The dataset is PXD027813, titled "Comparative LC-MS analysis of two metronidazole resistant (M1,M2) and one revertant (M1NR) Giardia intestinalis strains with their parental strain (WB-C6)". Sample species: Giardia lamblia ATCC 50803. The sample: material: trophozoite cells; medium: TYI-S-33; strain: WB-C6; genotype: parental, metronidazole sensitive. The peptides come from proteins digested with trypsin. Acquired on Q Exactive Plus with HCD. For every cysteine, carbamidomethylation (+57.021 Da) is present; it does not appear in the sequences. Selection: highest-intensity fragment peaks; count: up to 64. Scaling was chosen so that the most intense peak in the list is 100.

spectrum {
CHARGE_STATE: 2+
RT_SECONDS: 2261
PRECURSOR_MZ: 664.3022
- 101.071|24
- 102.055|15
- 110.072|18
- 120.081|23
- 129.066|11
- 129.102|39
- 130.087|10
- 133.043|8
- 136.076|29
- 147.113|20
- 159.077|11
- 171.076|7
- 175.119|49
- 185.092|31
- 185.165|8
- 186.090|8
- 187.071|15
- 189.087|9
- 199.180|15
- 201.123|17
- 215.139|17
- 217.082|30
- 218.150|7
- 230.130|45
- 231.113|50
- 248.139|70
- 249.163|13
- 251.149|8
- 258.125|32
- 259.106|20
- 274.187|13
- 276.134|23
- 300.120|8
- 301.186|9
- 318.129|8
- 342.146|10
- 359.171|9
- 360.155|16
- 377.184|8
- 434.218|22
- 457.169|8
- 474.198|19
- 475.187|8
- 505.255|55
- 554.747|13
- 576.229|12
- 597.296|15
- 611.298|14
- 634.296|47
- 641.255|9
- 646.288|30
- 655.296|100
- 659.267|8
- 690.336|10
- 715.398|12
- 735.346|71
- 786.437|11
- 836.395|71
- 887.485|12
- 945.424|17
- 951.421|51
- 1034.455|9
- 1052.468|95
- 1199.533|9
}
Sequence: QFTDTTEACVR (confidence 99%)
PTMs: only the fixed ones
Chemical formula: C54H86N16O21S
Calculated monoisotopic mass: 1326.5874 Da
Precursor mass error: +1.8 ppm
Source protein: Uncharacterized protein (GL50803_0014507, A8BA55)
Species: Giardia intestinalis
Measured neutral mass: 1326.590 Da
Order not shown by the fragments: none
Fragment matches:
  101.071 a1
  102.055 immonium E
  120.081 immonium F
  133.043 immonium C(cam)
  175.119 y1
  189.087 internal TD-CO
  217.082 internal TD
  248.139 a2
  258.125 b2-H2O
  259.106 b2-NH3
  274.187 y2
  276.134 b2
  300.120 internal TDT-H2O
  318.129 internal TDT
  359.171 b3-H2O
  360.155 b3-NH3
  377.184 b3
  434.218 y3
  474.198 b4-H2O
  475.187 b4-NH3
  505.255 y4
  576.229 b5-NH3
  634.296 y5
  655.296 prec-H2O 2+
  735.346 y6
  836.395 y7
  951.421 y8
  1034.455 y9-H2O
  1052.468 y9
  1199.533 y10